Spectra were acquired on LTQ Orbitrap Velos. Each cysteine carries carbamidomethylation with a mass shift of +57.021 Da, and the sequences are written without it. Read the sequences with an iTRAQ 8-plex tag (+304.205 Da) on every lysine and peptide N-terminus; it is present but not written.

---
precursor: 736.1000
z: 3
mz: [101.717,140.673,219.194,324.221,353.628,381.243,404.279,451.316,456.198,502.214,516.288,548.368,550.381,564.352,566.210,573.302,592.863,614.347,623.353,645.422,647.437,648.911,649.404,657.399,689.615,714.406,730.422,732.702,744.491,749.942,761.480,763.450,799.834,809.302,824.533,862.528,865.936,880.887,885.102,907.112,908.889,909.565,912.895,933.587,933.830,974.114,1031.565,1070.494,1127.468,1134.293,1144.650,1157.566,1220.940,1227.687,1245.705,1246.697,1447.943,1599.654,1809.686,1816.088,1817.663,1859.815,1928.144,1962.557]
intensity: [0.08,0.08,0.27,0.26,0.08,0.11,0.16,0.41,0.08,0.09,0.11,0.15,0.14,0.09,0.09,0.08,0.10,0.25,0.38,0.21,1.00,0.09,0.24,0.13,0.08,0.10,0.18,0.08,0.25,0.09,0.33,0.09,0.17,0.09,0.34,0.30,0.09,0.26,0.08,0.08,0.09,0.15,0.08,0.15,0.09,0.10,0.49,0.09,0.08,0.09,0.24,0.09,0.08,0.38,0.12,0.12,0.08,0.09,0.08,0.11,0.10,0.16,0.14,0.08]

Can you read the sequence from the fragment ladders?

For the precursor at m/z 736.1000 in charge state 3+, the neutral mass is 2205.278 Da.

y fragments, read from the C-terminus, starting with one water and one proton (19.018):
y1 451.316: +432.298 = K(+304.21)
y2 550.381: +99.065 = V
y3 647.437: +97.056 = P
y4 761.480: +114.043 = N
y5 862.528: +101.048 = T
MH+ exceeds the last y ion by 1343.76, corresponding to an unassigned stretch

b-ion ladder, read starting at the N-terminus, from a single proton (1.007):
b1 404.279: +403.272 = V with the terminal +304.21
b3 645.422: +241.143 = a gap consistent with L/I + Q
b4 744.491: +99.069 = V
b 1031.565: +287.074 = an unassigned stretch
b 1144.650: +113.085 = L/I
b 1245.705: +101.055 = T

The complement of y 862.528 lies 99.06 from b 1245.705: V

Putting the steps together: V(241.143 Da)V(287.074 Da)LTVTNPVK. This is not a full sequence. L stands for leucine or isoleucine, which have the same mass.

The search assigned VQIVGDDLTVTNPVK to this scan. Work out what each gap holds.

Gap 241.143 -> QI (241.143)
Gap 287.074 -> GDD (287.075)
Whole peptide: calculated 2205.283 Da, measured 2205.278.

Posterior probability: 0.99
Explained peaks: 324.221 [y3++], 381.243 [y4++], 404.279 [b1], 451.316 [y1], 550.381 [y2], 645.422 [b3], 647.437 [y3], 730.422 [precursor-NH3+++], 744.491 [b4], 761.480 [y4], 862.528 [y5], 1031.565 [b7], 1144.650 [b8], 1227.687 [b9-H2O], 1245.705 [b9], 1246.697 [b9 M+1]